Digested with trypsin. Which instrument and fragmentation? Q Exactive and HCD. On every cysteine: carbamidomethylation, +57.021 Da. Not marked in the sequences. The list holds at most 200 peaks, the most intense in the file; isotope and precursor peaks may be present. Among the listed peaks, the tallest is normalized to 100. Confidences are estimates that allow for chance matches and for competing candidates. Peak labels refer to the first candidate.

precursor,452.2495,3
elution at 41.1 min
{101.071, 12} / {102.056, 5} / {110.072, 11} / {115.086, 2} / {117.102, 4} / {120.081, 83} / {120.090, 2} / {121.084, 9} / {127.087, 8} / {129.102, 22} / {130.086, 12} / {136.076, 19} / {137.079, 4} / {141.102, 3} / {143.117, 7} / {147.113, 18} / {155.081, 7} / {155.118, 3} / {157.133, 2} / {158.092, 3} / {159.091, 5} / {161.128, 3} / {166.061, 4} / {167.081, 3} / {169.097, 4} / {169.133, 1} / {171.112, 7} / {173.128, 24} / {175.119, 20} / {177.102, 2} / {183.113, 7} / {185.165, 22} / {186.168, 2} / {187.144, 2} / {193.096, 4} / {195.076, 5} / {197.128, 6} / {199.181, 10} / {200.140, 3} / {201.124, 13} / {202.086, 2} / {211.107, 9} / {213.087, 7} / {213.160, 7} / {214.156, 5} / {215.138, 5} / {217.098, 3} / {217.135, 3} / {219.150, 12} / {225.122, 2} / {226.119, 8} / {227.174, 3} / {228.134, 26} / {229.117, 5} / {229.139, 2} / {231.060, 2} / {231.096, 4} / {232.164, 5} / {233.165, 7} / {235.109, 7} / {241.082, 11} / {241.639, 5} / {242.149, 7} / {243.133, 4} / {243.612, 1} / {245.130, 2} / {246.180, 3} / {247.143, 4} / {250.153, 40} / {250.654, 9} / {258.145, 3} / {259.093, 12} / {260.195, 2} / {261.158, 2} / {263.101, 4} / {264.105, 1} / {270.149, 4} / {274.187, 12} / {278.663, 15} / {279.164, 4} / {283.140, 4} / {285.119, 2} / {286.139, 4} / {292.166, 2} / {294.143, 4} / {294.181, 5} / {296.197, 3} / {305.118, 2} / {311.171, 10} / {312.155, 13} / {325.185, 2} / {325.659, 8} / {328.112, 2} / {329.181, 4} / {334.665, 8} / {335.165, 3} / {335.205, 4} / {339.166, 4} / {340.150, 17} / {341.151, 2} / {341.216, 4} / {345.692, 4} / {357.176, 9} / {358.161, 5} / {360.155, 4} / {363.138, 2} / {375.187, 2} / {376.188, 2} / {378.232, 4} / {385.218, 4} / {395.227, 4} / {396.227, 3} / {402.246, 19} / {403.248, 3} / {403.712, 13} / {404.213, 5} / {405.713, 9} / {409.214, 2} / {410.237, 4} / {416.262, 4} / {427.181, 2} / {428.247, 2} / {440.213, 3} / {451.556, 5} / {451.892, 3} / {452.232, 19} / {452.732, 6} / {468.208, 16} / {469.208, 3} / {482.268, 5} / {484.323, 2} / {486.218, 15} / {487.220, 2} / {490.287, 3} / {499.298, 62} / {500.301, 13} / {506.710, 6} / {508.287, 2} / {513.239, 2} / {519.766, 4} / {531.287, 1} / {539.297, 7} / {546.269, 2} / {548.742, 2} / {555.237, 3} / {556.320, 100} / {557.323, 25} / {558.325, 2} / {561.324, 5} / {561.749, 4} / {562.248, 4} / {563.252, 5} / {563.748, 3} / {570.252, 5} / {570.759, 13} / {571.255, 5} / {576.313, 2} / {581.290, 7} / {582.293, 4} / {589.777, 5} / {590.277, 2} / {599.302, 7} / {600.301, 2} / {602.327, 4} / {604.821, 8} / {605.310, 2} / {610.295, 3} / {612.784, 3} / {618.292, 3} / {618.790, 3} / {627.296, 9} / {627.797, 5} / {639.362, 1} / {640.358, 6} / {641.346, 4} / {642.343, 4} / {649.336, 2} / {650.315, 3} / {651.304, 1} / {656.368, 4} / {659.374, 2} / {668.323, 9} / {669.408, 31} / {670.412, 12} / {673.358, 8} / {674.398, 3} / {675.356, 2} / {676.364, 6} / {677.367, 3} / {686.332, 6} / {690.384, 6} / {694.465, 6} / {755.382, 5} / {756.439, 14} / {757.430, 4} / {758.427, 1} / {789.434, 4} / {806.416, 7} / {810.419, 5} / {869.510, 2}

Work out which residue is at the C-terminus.
That is arginine (R).

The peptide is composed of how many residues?
12 residues long.

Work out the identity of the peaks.
y1 +R	175.119
y2 +V	274.187
y3 +Q	402.246
y4 +P	499.298
y4++	250.153
y5 +G	556.320
y5++	278.663
y6 +L	669.408
y6++	335.205
y7 +S	756.439
b2 +EE	259.093
b3 +V	358.161
b4 +Q	486.218
b5 +L	599.302
b6 +S	686.332
y1-NH3	158.092
y3-NH3	385.218
y4-NH3	482.268
y4-NH3++	241.639
y5-NH3	539.297
y5-NH3++	270.149
y9-H2O++	490.287
b2-H2O	241.082
b3-H2O	340.150
b4-H2O	468.208
b5-H2O	581.290
b6-H2O	668.323
a1	102.056
a2	231.096
SLG internal	258.145
GPQ internal	283.140
QLS-H2O internal	311.171
PQV internal	325.185
QLS internal	329.181
EVQ-H2O internal	339.166
VQL internal	341.216
EVQ internal	357.176
LGPQ internal	396.227
VQLS internal	428.247
imm. Q	101.071
y4++ isotope	250.654
y5++ isotope	279.164
b3-H2O isotope	341.151
y3 isotope	403.248
b4-H2O isotope	469.208
b4 isotope	487.220
y4 isotope	500.301
y5 isotope	557.323
y5 2nd isotope	558.325
b5-H2O isotope	582.293
b5 isotope	600.301
y6 isotope	670.412

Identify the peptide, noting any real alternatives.
EEVQLSLGPQVR
Certainty: 0.99

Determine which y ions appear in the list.
y1, y2, y3, y4, y5, y6 and y7.

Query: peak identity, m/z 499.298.
m/z 499.298 is y4: the last 4 residues (PQVR), charge 1+.

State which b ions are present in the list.
b2, b3, b4, b5 and b6.